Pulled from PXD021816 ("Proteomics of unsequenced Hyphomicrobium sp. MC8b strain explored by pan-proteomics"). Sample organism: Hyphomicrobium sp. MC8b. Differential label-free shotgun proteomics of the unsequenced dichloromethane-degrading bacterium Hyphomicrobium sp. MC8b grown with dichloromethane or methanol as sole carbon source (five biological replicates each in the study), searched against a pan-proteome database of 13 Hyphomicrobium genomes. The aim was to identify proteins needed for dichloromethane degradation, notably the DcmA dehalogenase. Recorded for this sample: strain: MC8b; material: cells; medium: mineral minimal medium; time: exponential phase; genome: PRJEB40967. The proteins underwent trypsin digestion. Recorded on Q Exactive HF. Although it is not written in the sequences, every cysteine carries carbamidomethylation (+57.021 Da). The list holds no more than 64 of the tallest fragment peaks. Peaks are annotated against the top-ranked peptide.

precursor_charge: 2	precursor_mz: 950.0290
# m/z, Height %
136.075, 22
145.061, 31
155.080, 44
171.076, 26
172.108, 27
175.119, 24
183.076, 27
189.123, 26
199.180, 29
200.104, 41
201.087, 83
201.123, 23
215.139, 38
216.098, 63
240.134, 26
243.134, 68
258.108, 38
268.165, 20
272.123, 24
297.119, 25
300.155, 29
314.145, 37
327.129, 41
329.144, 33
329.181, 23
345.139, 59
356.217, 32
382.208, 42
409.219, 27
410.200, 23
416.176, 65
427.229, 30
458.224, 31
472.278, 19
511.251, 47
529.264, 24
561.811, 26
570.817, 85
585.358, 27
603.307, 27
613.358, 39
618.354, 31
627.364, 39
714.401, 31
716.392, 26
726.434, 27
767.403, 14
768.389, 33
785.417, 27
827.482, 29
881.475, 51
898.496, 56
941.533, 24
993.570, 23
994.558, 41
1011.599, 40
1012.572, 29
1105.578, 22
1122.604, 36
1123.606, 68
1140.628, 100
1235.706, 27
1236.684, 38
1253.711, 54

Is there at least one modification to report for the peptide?
None to report.

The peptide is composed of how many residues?
Residue count: 18.

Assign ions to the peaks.
189.123 is y2 | 200.104 is b2 | 314.145 is b3 | 427.229 is b4 | 785.417 is b7 | 898.496 is b8 | 1011.599 is b9 | 1140.628 is b10 | 570.817 is b10++ | 1253.711 is b11 | 627.364 is b11++ | 300.155 is y3-H2O | 183.076 is b2-NH3 | 297.119 is b3-NH3 | 409.219 is b4-H2O | 410.200 is b4-NH3 | 511.251 is b5-NH3 | 767.403 is b7-H2O | 768.389 is b7-NH3 | 881.475 is b8-NH3 | 993.570 is b9-H2O | 994.558 is b9-NH3 | 1122.604 is b10-H2O | 1123.606 is b10-NH3 | 561.811 is b10-H2O++ | 1235.706 is b11-H2O | 1236.684 is b11-NH3 | 618.354 is b11-H2O++ | 172.108 is a2 | 145.061 is internal SG | 201.087 is internal AE | 201.123 is internal IS | 215.139 is internal IT | 216.098 is internal SGA | 243.134 is internal EL | 258.108 is internal GAE | 272.123 is internal AEA | 329.144 is internal GAEA | 329.181 is internal NIT | 345.139 is internal SGAE | 356.217 is internal ELI | 472.278 is internal ITKE

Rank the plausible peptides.
1) QANITKELIEIISGAEAV - very strong